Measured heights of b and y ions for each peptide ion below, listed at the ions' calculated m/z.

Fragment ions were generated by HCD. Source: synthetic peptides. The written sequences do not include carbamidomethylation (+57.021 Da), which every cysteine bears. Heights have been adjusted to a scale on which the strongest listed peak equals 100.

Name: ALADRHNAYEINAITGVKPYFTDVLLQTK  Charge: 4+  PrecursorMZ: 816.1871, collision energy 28
<peaks>
productMz=147.11 | int=21 | id=y1
productMz=185.13 | int=20 | id=b2
productMz=248.16 | int=25 | id=y2
productMz=376.22 | int=15 | id=y3
productMz=389.70 | int=27 | id=b7^2
productMz=425.22 | int=58 | id=b8^2
productMz=489.30 | int=16 | id=y4
productMz=506.75 | int=25 | id=b9^2
productMz=527.29 | int=6 | id=b5
productMz=571.27 | int=100 | id=b10^2
productMz=602.39 | int=17 | id=y5
productMz=627.81 | int=29 | id=b11^2
productMz=664.35 | int=13 | id=b6
productMz=684.84 | int=58 | id=b12^2
productMz=701.46 | int=10 | id=y6
productMz=720.35 | int=68 | id=b13^2
productMz=726.91 | int=13 | id=y12^2
productMz=776.90 | int=13 | id=b14^2
productMz=778.40 | int=15 | id=b7
productMz=782.41 | int=5 | id=b21^3
productMz=827.42 | int=8 | id=b15^2
productMz=849.43 | int=18 | id=b8
productMz=854.43 | int=5 | id=b23^3
productMz=855.48 | int=35 | id=y15^2
productMz=905.47 | int=7 | id=b17^2
productMz=912.02 | int=16 | id=y16^2
productMz=917.53 | int=17 | id=y8
productMz=947.54 | int=19 | id=y17^2
productMz=964.52 | int=7 | id=y25^3
productMz=969.51 | int=7 | id=b18^2
productMz=1012.50 | int=12 | id=b9
productMz=1061.10 | int=10 | id=y19^2
productMz=1064.60 | int=11 | id=y9
productMz=1125.62 | int=5 | id=y20^2
productMz=1141.54 | int=18 | id=b10
productMz=1254.62 | int=10 | id=b11
productMz=1324.71 | int=46 | id=y11
</peaks>

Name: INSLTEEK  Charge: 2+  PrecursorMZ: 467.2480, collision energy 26
<peaks>
productMz=147.11 | int=4 | id=y1
productMz=228.13 | int=31 | id=b2
productMz=276.16 | int=11 | id=y2
productMz=315.17 | int=7 | id=b3
productMz=353.68 | int=1 | id=y6^2
productMz=405.20 | int=5 | id=y3
productMz=410.71 | int=1 | id=y7^2
productMz=428.25 | int=1 | id=b4
productMz=506.25 | int=33 | id=y4
productMz=529.30 | int=1 | id=b5
productMz=619.33 | int=13 | id=y5
productMz=706.36 | int=100 | id=y6
productMz=787.38 | int=1 | id=b7
productMz=820.40 | int=86 | id=y7
</peaks>

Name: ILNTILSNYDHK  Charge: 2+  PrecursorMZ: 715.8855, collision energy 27
<peaks>
productMz=147.11 | int=4 | id=y1
productMz=227.18 | int=29 | id=b2
productMz=284.17 | int=21 | id=y2
productMz=341.22 | int=17 | id=b3
productMz=399.20 | int=4 | id=y3
productMz=442.27 | int=32 | id=b4
productMz=495.26 | int=3 | id=y8^2
productMz=545.78 | int=3 | id=y9^2
productMz=555.35 | int=16 | id=b5
productMz=562.26 | int=5 | id=y4
productMz=602.80 | int=41 | id=y10^2
productMz=659.34 | int=18 | id=y11^2
productMz=668.43 | int=4 | id=b6
productMz=676.30 | int=10 | id=y5
productMz=755.47 | int=1 | id=b7
productMz=763.34 | int=46 | id=y6
productMz=876.42 | int=100 | id=y7
productMz=989.51 | int=33 | id=y8
productMz=1090.55 | int=26 | id=y9
productMz=1147.60 | int=2 | id=b10
productMz=1204.60 | int=47 | id=y10
productMz=1284.66 | int=2 | id=b11
productMz=1317.68 | int=3 | id=y11
</peaks>